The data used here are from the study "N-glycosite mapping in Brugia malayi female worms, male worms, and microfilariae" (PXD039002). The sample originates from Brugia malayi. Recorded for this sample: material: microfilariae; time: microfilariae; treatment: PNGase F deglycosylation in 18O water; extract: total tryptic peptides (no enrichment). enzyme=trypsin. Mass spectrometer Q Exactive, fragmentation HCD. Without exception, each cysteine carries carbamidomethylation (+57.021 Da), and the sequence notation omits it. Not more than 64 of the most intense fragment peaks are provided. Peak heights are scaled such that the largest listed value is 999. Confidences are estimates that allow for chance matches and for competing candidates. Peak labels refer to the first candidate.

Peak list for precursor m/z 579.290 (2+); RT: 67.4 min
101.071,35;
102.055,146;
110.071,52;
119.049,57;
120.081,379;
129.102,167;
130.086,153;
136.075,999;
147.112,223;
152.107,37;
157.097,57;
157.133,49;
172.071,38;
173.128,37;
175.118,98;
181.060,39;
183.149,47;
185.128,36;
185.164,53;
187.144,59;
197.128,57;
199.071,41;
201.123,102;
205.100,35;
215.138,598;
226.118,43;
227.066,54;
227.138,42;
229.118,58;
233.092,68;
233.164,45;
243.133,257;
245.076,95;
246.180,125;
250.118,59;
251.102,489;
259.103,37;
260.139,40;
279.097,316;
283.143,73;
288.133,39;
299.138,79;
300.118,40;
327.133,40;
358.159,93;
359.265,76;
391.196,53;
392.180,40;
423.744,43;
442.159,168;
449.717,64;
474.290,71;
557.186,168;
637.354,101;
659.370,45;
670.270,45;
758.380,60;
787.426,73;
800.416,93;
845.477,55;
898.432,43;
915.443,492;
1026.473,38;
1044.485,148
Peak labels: imm. E 102.06; y1-H2O 129.10; y1-NH3 130.09; imm. Y 136.08; y1 147.11; DI-CO internal 201.12; a2 215.14; ED-H2O internal 227.07; DI internal 229.12; b2 243.13; ED internal 245.08; y2 246.18; DY-CO internal 251.10; DY internal 279.10; YY-CO internal 299.14; YY internal 327.13; b3 358.16; y3 359.27; YDI internal 392.18; DYY internal 442.16; y4 474.29; DYYD internal 557.19; y5 637.35; y6 800.42; y7 915.44; y8-H2O 1026.47; y8 1044.49
Ranked matches:
1) LEDYYDIVK | 0.99
Mods: none
Bonds covered: 8 of 8
Observed mass: 1156.565 Da